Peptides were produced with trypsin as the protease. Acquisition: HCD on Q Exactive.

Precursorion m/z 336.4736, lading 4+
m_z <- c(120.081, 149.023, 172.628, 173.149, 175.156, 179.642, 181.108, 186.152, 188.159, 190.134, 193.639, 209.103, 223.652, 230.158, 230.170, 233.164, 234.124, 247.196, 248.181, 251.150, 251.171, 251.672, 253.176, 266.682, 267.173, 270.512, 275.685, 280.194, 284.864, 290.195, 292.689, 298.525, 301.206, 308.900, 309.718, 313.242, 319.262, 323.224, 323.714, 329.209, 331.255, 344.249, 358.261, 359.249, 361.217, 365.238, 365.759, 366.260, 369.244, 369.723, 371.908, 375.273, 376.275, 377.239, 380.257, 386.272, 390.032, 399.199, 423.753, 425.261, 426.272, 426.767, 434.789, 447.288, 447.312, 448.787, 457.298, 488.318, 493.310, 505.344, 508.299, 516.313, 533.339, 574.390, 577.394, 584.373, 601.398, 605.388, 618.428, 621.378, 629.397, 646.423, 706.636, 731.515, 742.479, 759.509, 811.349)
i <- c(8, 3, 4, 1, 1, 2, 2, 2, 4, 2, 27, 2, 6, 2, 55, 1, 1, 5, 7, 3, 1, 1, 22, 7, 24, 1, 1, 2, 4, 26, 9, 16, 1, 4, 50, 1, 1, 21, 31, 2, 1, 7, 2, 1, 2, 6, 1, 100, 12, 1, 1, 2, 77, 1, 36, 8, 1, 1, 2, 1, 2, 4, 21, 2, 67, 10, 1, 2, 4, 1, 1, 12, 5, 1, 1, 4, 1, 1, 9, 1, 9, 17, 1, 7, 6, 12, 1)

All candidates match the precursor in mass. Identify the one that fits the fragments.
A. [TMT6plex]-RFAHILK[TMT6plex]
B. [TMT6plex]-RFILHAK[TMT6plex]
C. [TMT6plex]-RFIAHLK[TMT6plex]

Answer: B
b and y ions matched: 5 for A, 13 for B and 7 for C.

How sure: confident
Peak annotations: 120.081 F immonium, 181.108 int. HA-CO, 193.639 b1^2, 209.103 int. HA, 230.170 whole tag, 251.150 int. LH, 267.173 b2^2, 292.689 y3^2, 323.714 b3^2, 359.249 y1-NH3, 376.275 y1, 380.257 b4^2, 386.272 b1, 447.312 y2, 448.787 b5^2, 505.344 a2, 516.313 b2-NH3, 533.339 b2, 584.373 y3, 618.428 a3, 629.397 b3-NH3, 646.423 b3, 731.515 a4, 742.479 b4-NH3, 759.509 b4